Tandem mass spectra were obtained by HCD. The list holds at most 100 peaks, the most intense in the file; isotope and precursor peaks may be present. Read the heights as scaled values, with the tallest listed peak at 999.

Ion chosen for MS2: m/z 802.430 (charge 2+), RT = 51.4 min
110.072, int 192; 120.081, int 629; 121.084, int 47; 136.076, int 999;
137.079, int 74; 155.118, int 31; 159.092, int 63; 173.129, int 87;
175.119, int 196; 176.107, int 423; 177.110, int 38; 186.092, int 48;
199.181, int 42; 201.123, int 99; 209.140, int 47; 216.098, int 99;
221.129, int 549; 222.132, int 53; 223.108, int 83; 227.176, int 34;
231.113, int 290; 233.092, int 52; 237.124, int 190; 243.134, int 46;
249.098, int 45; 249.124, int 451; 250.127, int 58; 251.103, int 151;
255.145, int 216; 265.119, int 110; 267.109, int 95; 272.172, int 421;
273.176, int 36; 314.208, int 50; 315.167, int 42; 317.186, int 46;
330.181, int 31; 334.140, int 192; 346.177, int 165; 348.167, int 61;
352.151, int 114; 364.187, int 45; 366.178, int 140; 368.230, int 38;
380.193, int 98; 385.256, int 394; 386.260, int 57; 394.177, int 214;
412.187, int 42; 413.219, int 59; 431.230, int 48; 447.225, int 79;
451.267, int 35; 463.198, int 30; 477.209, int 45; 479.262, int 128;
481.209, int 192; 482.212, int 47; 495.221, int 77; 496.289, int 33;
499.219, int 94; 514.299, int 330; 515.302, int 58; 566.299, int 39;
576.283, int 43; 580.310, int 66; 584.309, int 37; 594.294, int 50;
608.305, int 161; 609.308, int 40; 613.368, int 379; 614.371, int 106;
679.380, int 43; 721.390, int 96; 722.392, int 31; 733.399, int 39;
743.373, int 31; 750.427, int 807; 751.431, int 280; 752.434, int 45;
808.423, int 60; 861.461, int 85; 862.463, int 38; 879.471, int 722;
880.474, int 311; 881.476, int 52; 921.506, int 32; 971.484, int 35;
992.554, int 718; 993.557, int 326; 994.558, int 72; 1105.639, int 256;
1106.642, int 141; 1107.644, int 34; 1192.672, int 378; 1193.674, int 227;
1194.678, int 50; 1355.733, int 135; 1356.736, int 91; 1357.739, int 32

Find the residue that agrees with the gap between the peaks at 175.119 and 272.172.
The residue matching the gap of 97.053 is proline (P), residue mass 97.053.

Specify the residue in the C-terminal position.
R, arginine.

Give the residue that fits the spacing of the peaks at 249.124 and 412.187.
The interval measures 163.063 and matches tyrosine (Y), residue mass 163.063.

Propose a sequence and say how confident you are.
FTYSLLEHVELPR
Assignment confidence: high
Other possibilities: none in contention

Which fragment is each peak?
110.072: imm H | 120.081: imm F | 121.084: imm F M+1 | 136.076: imm Y | 137.079: imm Y M+1 | 173.129: internal SL-CO | 175.119: y1 | 199.181: internal LL-CO | 201.123: internal SL | 221.129: a2 | 222.132: a2 M+1 | 223.108: internal YS-CO | 227.176: internal LL | 231.113: b2-H2O | 233.092: internal YS-H2O | 237.124: internal TY-CO | 243.134: internal LE | 249.098: internal EH-H2O | 249.124: b2 | 250.127: b2 M+1 | 251.103: internal YS | 255.145: y2-NH3 | 265.119: internal TY | 267.109: internal EH | 272.172: y2 | 273.176: y2 M+1 | 314.208: internal SLL | 334.140: internal TYS-H2O | 346.177: internal YSL-H2O | 348.167: internal EHV-H2O | 352.151: internal TYS | 364.187: internal YSL | 366.178: internal EHV | 368.230: y3-NH3 | 380.193: internal LEH | 385.256: y3 | 386.260: y3 M+1 | 394.177: b3-H2O | 412.187: b3 | 431.230: y7-H2O²⁺ | 479.262: internal LEHV | 481.209: b4-H2O | 482.212: b4-H2O M+1 | 495.221: internal EHVE | 496.289: y4-H2O | 499.219: b4 | 514.299: y4 | 515.302: y4 M+1 | 594.294: b5-H2O | 613.368: y5 | 614.371: y5 M+1 | 733.399: y6-NH3 | 750.427: y6 | 751.431: y6 M+1 | 752.434: y6 M+2 | 861.461: y7-H2O | 862.463: y7-H2O M+1 | 879.471: y7 | 880.474: y7 M+1 | 881.476: y7 M+2 | 992.554: y8 | 993.557: y8 M+1 | 994.558: y8 M+2 | 1105.639: y9 | 1106.642: y9 M+1 | 1107.644: y9 M+2 | 1192.672: y10 | 1193.674: y10 M+1 | 1194.678: y10 M+2 | 1355.733: y11 | 1356.736: y11 M+1 | 1357.739: y11 M+2

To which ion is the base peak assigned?
m/z 136.076 is due to imm Y, that is, the immonium ion of tyrosine.

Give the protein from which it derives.
Dematin (DMTN, Q08495), residues 68 to 80.